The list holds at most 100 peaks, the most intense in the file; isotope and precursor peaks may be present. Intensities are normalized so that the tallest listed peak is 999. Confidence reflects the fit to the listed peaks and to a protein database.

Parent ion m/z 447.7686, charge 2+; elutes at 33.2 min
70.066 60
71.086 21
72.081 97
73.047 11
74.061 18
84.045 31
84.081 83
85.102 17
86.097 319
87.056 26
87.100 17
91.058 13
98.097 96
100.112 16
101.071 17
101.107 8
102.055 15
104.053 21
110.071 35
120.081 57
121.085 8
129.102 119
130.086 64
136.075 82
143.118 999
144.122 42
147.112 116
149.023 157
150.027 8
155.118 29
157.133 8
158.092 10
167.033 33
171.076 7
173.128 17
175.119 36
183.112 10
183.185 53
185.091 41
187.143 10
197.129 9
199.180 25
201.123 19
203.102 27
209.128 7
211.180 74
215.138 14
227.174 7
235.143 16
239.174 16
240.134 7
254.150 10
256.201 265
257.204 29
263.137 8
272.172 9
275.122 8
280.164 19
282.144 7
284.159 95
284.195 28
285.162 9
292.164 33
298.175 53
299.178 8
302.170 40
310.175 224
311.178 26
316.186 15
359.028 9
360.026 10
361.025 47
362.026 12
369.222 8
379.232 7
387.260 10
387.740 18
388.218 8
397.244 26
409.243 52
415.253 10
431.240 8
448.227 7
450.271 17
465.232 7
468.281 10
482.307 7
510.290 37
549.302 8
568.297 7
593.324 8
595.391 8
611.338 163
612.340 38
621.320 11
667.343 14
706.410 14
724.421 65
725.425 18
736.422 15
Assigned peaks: 143.118 a1+, 86.097 imm(L/I), 256.201 a2+, 310.175 y2+, 611.338 y5+, 129.102 y1-H2O+, 147.112 y1+, 72.081 imm(V), 284.159 int(TTV-H2O), 84.081 imm(K-NH3), 136.075 imm(Y), 724.421 y6+, 130.086 y1-NH3+, 298.175 int(LTT-H2O), 409.243 y3+, 144.122 a1+ M+1, 185.091 int(TT-H2O), 302.170 int(TTV), 612.340 y5+ M+1, 510.290 y4+, 292.164 y2-H2O+, 257.204 a2+ M+1, 284.195 b2+, 203.102 int(TT), 311.178 y2+ M+1, 201.123 int(TV), 74.061 imm(T), 725.425 y6+ M+1, 173.128 int(TV-CO), 87.100 imm(L/I) M+1, 235.143 int(VY-CO), 316.186 int(LTT), 215.138 int(LT), 706.410 y6-H2O+, 415.253 int(LTTV), 187.143 int(LT-CO), 468.281 b4-H2O+, 183.112 int(TV-H2O), 197.129 int(LT-H2O), 285.162 int(TTV-H2O) M+1, 101.107 imm(K), 593.324 y5-H2O+, 299.178 int(LTT-H2O) M+1, 263.137 int(VY), 465.232 int(TTVY)
Call: [Carbamidomethyl]-LLTTVYK
Match confidence: 90%
Mods: carbamidomethylation on the N-terminus
Calculated monoisotopic mass: 893.5222 Da
Precursor error: +0.5 ppm
Cleavages seen: 6 of 6
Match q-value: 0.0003
From protein: Fructose-bisphosphate aldolase (PTTT1_LOCUS32961, A0A8J9TRB0)
Residues: 153-159
Measured neutral mass: 893.523 Da
Order not fixed by the main ion series: none

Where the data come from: In terms of species, the sample is from Phaeodactylum tricornutum. Recorded for this sample: material: cells. The sample was digested using trypsin. Spectra from Q Exactive Plus.